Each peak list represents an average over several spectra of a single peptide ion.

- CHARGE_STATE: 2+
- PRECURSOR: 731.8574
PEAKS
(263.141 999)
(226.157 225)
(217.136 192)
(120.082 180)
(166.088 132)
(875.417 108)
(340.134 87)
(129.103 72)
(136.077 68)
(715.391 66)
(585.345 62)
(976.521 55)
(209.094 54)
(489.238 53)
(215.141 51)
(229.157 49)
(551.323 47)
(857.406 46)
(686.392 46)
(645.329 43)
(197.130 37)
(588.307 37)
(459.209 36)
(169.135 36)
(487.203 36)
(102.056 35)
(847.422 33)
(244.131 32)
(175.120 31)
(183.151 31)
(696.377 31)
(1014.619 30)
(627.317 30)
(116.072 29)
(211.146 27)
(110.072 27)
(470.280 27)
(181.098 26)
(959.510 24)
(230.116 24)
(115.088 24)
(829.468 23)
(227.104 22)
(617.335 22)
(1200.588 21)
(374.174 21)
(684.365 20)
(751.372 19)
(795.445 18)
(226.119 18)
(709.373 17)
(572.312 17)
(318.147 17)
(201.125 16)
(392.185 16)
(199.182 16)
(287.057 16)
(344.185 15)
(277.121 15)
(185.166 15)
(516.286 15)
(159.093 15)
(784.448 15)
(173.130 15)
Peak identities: 166.088 is y1 +F, 263.141 is y2 +P, 392.185 is y3 +E, 588.307 is y5 +PV, 751.372 is y6 +Y, 976.521 is y8 +PK, 340.134 is b3 +E(pyro)MP, 487.203 is b4 +F, 875.417 is b7 +PKY, 1200.588 is b10 +PVE, 374.174 is y3-H2O, 857.406 is b7-H2O, 459.209 is a4, 847.422 is a7, 169.135 is internal PV-CO, 197.130 is internal PV, 209.094 is internal EP-H2O, 226.157 is internal PK, 227.104 is internal EP, 470.280 is internal PFPK, 489.238 is internal YPVE, 585.345 is internal PKYPV, 102.056 is imm. E, 120.082 is imm. F, 136.077 is imm. Y
Best match: E(pyro)MPFPKYPVEPF
How sure: 99%
Formula: C73H99N13O17S
Theoretical neutral mass: 1461.7003 Da
Explained intensity: 66%
Bond coverage: 7 of 11
Residues the ladder does not order: E1-P3, P5-K6, P8-V9

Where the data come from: Material from Escherichia coli was analysed. The peptide ions were fragmented by HCD.